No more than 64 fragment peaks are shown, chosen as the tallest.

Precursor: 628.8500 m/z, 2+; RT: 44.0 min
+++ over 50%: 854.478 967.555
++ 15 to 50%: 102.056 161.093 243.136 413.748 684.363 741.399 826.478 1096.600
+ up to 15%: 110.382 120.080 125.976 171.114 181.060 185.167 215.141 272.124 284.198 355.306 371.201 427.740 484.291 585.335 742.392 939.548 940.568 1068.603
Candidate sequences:
#1 DADRIIGLLEAA: 80%
#2 something else: 20%
Peak labels: {"b8": 854.478, "b9": 967.555, "b7": 741.399, "b10": 1096.600, "y2": 161.093, "imm(E)": 102.056, "internal-LE": 243.136, "a8": 826.478, "b6": 684.363, "internal-IIG": 284.198, "internal-IG": 171.114, "y3-18": 272.124, "b8^2": 427.740, "internal-LE-28": 215.141, "b7^2": 371.201, "b9^2": 484.291}

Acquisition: Sample organism: Desulfofundulus sp. TPOSR. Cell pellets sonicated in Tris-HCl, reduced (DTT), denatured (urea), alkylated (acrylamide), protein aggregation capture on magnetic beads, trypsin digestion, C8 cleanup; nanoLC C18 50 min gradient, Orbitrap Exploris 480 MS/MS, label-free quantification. Sample conditions: strain: TPOSR (DSM 110707); genome: GCF_011393055.1; material: cells; treatment: lactate (20 mM) as electron donor; time: mid-exponential phase. The proteins were cleaved with trypsin. Fragmentation by HCD; spectra measured on Orbitrap Exploris 480.